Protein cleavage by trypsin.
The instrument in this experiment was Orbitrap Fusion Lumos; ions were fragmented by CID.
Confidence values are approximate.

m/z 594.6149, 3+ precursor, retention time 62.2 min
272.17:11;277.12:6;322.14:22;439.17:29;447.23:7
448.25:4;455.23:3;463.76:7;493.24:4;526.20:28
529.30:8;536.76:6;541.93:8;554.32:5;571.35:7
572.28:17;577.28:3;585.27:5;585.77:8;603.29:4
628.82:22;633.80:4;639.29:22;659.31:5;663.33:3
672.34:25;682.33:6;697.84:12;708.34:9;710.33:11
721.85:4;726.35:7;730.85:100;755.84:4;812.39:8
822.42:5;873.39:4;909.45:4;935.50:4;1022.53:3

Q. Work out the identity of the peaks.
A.
  272.17 y2 +PR
  439.17 y3 +S[Phospho]
  526.20 y4 +S
  639.29 y5 +L
  710.33 y6 +A
  873.39 y7 +Y
  585.27 y10^2+ +PQA
  633.80 y11^2+ +P
  682.33 y12^2+ +P
  730.85 y13^2+ +P
  812.39 y14^2+ +Y
  541.93 y14^3+
  322.14 b3 +SAY
  909.45 b9
  721.85 y13-H2O^2+
  455.23 internal-YPPP
  585.77 y10^2+ 13C

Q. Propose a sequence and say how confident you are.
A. SAYPPPPQAYALSS[Phospho]PR (almost certain)